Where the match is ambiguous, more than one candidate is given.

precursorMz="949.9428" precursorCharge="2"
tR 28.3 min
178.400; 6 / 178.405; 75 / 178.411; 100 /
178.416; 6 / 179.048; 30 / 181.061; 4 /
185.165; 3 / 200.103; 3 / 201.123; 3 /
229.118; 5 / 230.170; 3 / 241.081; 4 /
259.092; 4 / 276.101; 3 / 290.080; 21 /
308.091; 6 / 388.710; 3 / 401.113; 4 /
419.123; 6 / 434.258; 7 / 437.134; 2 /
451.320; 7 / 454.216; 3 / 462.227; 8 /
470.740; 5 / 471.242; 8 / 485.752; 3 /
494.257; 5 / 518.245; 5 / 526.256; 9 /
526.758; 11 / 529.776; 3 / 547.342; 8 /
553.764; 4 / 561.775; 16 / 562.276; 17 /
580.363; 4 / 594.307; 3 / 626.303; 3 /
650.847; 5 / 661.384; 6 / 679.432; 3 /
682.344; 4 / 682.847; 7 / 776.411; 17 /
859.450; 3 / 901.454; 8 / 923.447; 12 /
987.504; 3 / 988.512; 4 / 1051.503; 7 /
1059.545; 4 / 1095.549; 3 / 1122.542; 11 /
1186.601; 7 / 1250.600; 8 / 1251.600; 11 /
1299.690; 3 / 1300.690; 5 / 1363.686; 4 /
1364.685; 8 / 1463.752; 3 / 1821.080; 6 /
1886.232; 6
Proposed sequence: [TMTpro]-ELNDM[Oxidation]QAQLVEEC[Carbamidomethyl]
Conf.: 99%
Close rivals: none
Formula: C71[13C]7H128N18[15N]2O30S2
Share of listed intensity explained: 31%
From protein: Rho-associated protein kinase 1 (ROCK1, Q13464)
Taxon: Homo sapiens
Observed mass: 1897.871 Da
Residues whose order the peaks leave open: none
Ions assigned:
178.400; 6 (?) / 178.405; 75 (?) / 178.411; 100 (?) /
178.416; 6 (?) / 179.048; 30 (y1+) / 181.061; 4 (?) /
185.165; 3 (?) / 200.103; 3 (?) / 201.123; 3 (?) /
229.118; 5 (?) / 230.170; 3 (?) / 241.081; 4 (?) /
259.092; 4 (?) / 276.101; 3 (?) / 290.080; 21 (y2-H2O+) /
308.091; 6 (y2+) / 388.710; 3 (?) / 401.113; 4 (?) /
419.123; 6 (y3-H2O+) / 434.258; 7 (b1+) / 437.134; 2 (y3+) /
451.320; 7 (?) / 454.216; 3 (?) / 462.227; 8 (?) /
470.740; 5 (?) / 471.242; 8 (LVEE internal) / 485.752; 3 (?) /
494.257; 5 (?) / 518.245; 5 (?) / 526.256; 9 (?) /
526.758; 11 (?) / 529.776; 3 (?) / 547.342; 8 (b2+) /
553.764; 4 (?) / 561.775; 16 (?) / 562.276; 17 (?) /
580.363; 4 (?) / 594.307; 3 (?) / 626.303; 3 (?) /
650.847; 5 (?) / 661.384; 6 (b3+) / 679.432; 3 (?) /
682.344; 4 (?) / 682.847; 7 (?) / 776.411; 17 (b4+) /
859.450; 3 (b5-CH4SO+) / 901.454; 8 (?) / 923.447; 12 (b5+) /
987.504; 3 (b6-CH4SO+) / 988.512; 4 (?) / 1051.503; 7 (b6+) /
1059.545; 4 (?) / 1095.549; 3 (?) / 1122.542; 11 (b7+) /
1186.601; 7 (b8-CH4SO+) / 1250.600; 8 (b8+) / 1251.600; 11 (b8+ 13C) /
1299.690; 3 (b9-CH4SO+) / 1300.690; 5 (?) / 1363.686; 4 (b9+) /
1364.685; 8 (?) / 1463.752; 3 (?) / 1821.080; 6 (?) /
1886.232; 6 (?)

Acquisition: The material is from Homo sapiens. Sample details: strain: HCT116; material: cell lysate; extract: soluble fraction after 48-58 °C heat gradient; multiplexed treatments: water control, O-acetyl-ADP-ribose, ADP-ribose, nicotinamide, NAD, AMP (1 mM each). Enzymatic digestion was performed using trypsin. Mass spectrometer: Orbitrap Fusion Lumos. Fragmentation method: HCD.